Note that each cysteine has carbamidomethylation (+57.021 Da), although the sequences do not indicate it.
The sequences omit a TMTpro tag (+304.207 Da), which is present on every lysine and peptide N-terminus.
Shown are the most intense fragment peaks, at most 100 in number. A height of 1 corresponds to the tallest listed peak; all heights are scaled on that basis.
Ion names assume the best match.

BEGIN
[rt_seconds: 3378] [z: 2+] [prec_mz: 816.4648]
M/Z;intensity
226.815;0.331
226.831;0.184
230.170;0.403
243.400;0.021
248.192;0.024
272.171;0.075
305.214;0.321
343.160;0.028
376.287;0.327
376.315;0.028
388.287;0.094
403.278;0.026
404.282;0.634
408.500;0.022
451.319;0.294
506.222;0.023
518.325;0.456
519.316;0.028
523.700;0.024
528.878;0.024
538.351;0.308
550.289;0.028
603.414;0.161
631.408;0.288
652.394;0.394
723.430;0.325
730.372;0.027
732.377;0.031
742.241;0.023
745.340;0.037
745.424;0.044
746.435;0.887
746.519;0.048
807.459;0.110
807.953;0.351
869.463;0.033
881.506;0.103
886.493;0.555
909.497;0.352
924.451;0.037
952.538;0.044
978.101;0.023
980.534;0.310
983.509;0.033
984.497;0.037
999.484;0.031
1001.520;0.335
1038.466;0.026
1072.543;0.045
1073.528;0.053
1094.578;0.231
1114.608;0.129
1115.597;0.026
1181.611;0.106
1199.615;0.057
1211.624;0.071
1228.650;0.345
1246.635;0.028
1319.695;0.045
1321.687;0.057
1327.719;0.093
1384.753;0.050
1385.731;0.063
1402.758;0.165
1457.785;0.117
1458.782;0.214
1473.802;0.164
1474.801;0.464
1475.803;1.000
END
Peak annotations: 305.214 -> whole tag, 343.160 -> internal NID, 376.287 -> a1, 404.282 -> b1, 451.319 -> y1, 506.222 -> internal NIDY, 518.325 -> b2, 538.351 -> y2, 603.414 -> a3, 631.408 -> b3, 652.394 -> y3, 723.430 -> y4, 746.435 -> b4, 807.459 -> parent-H2O²⁺, 807.953 -> parent-NH3²⁺, 869.463 -> y5-NH3, 881.506 -> a5, 886.493 -> y5, 909.497 -> b5, 952.538 -> a6, 980.534 -> b6, 983.509 -> y6-H2O, 984.497 -> y6-NH3, 1001.520 -> y6, 1094.578 -> b7, 1114.608 -> y7, 1181.611 -> b8, 1211.624 -> y8-NH3, 1228.650 -> y8
Likeliest peptide: VNIDYANSK, high
Mods: only the fixed ones | Chemical formula: C60[13C]14H120N14[15N]4O22 | Theoretical neutral mass: 1630.9176 Da | Matched intensity: 64% | Organism: Bdellovibrio bacteriovorus | Order taken from the database: none

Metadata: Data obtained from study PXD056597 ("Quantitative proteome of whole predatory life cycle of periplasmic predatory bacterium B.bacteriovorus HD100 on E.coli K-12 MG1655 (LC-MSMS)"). This sample is of Bdellovibrio bacteriovorus HD100 origin. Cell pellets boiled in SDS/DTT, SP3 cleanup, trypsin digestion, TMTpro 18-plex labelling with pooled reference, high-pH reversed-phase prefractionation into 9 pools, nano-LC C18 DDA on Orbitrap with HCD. Recorded for this sample: strain: HD100 and K-12 MG1655; material: cell pellet; genotype: wild type; medium: Ca/HEPES buffer. Protein cleavage by trypsin. Data acquired on Orbitrap Fusion Lumos.